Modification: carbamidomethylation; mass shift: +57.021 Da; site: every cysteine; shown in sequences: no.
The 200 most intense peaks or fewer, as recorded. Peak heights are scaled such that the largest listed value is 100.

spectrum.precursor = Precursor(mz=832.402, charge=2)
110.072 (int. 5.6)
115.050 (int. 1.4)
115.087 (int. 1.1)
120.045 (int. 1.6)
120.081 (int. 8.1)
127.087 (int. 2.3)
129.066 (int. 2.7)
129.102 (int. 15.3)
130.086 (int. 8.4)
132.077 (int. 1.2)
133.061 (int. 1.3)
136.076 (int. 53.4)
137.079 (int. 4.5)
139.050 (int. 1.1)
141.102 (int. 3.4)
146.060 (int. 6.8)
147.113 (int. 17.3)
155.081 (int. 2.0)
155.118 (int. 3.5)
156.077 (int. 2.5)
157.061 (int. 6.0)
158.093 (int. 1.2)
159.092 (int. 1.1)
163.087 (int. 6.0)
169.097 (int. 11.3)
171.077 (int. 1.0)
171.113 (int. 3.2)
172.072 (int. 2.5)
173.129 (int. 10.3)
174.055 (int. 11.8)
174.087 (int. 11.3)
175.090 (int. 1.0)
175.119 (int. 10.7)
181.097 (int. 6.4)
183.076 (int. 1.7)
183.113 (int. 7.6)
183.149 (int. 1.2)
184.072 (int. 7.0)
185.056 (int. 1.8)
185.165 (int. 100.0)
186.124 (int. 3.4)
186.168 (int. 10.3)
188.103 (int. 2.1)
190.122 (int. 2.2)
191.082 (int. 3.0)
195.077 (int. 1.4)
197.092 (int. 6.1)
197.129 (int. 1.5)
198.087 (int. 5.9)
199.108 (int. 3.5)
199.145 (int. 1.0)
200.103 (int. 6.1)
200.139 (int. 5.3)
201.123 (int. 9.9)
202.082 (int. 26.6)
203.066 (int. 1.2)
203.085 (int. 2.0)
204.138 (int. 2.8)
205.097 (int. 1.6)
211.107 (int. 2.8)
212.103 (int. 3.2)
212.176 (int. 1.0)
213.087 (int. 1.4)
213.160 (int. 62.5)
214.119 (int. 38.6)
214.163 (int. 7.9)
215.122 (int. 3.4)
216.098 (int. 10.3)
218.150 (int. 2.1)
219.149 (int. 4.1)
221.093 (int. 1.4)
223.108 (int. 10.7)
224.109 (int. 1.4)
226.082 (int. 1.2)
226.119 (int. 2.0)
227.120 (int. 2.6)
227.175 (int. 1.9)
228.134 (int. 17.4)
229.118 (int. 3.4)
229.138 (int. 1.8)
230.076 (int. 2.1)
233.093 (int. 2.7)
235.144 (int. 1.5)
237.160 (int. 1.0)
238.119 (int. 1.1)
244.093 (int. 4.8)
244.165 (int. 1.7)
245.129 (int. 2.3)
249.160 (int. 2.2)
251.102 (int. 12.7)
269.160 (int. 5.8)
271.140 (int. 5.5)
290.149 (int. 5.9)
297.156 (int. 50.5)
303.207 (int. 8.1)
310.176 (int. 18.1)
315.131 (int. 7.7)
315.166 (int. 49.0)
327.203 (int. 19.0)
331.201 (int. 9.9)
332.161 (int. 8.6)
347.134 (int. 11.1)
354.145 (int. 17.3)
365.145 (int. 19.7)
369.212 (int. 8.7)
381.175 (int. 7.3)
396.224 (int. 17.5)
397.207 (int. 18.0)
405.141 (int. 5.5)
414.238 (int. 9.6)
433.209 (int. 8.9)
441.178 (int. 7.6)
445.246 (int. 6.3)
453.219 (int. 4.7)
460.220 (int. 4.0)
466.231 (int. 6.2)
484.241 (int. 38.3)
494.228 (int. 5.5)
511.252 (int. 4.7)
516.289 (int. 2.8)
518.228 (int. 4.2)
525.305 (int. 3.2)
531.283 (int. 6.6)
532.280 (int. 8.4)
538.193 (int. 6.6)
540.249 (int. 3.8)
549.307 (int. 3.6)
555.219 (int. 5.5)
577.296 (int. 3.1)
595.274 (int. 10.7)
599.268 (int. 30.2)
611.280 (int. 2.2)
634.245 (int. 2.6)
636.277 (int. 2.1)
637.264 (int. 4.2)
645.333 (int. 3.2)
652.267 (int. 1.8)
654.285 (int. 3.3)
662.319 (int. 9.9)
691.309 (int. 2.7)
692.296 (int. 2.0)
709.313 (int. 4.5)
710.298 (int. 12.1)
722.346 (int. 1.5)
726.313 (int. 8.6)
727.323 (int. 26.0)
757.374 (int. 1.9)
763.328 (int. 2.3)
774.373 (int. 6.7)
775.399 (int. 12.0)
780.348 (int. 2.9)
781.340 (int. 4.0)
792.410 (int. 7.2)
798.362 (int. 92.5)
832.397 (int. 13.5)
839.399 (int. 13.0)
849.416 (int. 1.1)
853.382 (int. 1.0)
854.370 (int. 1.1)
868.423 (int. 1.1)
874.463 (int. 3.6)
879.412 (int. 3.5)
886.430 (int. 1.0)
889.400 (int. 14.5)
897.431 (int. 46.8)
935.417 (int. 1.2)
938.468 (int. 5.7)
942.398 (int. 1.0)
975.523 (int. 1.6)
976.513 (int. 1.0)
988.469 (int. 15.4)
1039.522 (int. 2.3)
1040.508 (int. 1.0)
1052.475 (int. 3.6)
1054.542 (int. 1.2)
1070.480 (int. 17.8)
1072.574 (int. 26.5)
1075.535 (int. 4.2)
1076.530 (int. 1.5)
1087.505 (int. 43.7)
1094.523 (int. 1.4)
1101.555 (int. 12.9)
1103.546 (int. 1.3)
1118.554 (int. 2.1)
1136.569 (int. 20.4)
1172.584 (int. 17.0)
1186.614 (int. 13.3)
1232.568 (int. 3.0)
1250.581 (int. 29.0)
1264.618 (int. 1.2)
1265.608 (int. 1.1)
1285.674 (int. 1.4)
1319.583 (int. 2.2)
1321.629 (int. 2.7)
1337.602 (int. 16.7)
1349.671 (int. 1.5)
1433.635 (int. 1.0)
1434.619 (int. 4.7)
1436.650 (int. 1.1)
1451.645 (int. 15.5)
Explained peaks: 175.119 [y1]; 516.289 [y4]; 645.333 [y5]; 774.373 [y6]; 889.400 [y7]; 988.469 [y8]; 1101.555 [y9]; 1264.618 [y10]; 1321.629 [y11]; 229.118 [b2]; 775.399 [b7]; 158.093 [y1-NH3]; 211.107 [b2-H2O]; 201.123 [a2]; 315.166 [a3]; 832.397 [parent 2+]; 136.076 [immonium Y]; 137.079 [immonium Y isotope]
Best hit: LDNGYLVDEENNIR
Match confidence: 90%
Elemental formula: C70H110N20O27; Calculated mass: 1662.7849 Da; Neutral mass: 1662.789 Da

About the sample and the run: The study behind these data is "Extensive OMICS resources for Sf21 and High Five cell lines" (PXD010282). Species in the dataset: Spodoptera frugiperda and Trichoplusia ni. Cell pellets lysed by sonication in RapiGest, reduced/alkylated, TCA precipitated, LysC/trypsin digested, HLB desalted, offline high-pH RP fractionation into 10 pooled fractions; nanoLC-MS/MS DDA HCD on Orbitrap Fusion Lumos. Sample details: strain: Sf21; material: cells; extract: tryptic peptides, high pH reversed-phase prefractionated; method: MaxQuant Andromeda peak list, HCD FTMS. Proteins were digested with trypsin. Fragment peaks have been charge-reduced to 1+ wherever their charge could be determined.